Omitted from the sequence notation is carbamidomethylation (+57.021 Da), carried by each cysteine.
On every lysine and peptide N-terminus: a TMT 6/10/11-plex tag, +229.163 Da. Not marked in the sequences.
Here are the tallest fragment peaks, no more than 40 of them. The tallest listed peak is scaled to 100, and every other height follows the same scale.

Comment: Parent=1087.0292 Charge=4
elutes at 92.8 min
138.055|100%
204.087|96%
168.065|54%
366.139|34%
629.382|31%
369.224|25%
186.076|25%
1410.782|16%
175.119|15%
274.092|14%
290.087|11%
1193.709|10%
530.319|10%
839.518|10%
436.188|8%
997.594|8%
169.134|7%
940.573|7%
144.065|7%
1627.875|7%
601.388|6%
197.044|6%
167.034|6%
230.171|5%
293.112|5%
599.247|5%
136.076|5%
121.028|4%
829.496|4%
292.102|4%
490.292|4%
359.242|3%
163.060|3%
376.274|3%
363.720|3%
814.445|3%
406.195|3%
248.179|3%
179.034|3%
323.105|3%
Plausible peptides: unknown
Neutral mass: 4344.088 Da

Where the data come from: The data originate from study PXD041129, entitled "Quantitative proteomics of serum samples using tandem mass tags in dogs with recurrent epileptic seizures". Species sampled: Canis lupus. The sample: material: serum. Digest: trypsin. Acquisition instrument: Q Exactive.